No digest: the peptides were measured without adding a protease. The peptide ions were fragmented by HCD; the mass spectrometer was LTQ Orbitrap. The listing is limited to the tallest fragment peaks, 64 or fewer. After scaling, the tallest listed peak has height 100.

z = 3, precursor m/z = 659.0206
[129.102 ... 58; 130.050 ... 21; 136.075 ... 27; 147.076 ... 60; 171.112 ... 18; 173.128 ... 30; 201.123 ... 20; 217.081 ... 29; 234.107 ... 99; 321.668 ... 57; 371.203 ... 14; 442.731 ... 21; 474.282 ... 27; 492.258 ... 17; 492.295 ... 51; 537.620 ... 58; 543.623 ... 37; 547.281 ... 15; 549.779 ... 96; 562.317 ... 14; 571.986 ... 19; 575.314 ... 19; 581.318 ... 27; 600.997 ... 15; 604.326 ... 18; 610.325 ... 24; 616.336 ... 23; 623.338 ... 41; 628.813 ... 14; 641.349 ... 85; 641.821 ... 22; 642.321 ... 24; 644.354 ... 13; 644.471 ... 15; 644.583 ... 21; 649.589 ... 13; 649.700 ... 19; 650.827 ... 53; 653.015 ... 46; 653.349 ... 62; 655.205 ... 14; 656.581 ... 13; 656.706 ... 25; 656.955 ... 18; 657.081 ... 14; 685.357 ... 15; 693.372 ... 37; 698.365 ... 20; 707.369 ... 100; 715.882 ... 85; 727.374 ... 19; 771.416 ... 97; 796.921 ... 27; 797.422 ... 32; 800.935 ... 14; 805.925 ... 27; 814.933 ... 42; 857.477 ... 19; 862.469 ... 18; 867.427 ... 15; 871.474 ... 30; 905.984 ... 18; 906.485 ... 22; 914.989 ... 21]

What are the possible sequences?
VRDRDLEVDTTLKSLSQ [0.99]

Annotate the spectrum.
y_1-NH3 at 130.050, y_1 at 147.076, internal-SL-CO at 173.128, internal-SL at 201.123, y_2-NH3 at 217.081, y_2 at 234.107, b_5²⁺ at 321.668, b_3 at 371.203, b_7²⁺ at 442.731, b_9²⁺ at 549.779, y_5 at 562.317, b_11-H2O²⁺ at 641.821, b_11-H2O²⁺ isotope at 642.321, b_11²⁺ at 650.827, prec-H2O³⁺ at 653.015, prec-NH3³⁺ at 653.349, b_12-H2O²⁺ at 698.365, b_12²⁺ at 707.369, b_13²⁺ at 771.416, b_14-H2O²⁺ at 805.925, b_14²⁺ at 814.933, b_15-H2O²⁺ at 862.469, b_7-NH3 at 867.427, b_15²⁺ at 871.474, b_16-H2O²⁺ at 905.984, b_16-H2O²⁺ isotope at 906.485, b_16²⁺ at 914.989

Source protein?
Collagen alpha-1(I) chain (COL1A1, P02452), residues 1224 to 1240.

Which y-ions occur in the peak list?
y1, y2 and y5.

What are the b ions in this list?
b3, b5, b7, b9, b11, b12, b13, b14, b15 and b16.